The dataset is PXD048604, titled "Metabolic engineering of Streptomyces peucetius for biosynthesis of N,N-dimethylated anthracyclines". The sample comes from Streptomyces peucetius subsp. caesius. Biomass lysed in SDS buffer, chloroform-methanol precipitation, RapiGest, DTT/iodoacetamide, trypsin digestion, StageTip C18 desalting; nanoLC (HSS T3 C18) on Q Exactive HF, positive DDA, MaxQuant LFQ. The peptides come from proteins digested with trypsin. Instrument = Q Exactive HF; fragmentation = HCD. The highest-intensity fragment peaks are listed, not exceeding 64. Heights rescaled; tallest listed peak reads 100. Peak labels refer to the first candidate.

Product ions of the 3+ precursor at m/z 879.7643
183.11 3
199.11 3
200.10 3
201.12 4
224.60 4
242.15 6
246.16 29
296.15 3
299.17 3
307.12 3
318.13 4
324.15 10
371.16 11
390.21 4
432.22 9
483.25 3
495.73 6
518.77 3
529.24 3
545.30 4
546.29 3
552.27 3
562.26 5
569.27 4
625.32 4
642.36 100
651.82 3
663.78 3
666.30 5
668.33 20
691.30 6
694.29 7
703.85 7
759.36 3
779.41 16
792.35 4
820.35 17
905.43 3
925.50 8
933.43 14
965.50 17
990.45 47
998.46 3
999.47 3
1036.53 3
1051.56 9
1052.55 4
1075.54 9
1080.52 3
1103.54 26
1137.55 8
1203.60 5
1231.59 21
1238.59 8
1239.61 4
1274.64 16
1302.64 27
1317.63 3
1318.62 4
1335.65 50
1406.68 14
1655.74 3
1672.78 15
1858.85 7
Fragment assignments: nothing assigned
Best candidate: unassigned
Observed mass: 2636.271 Da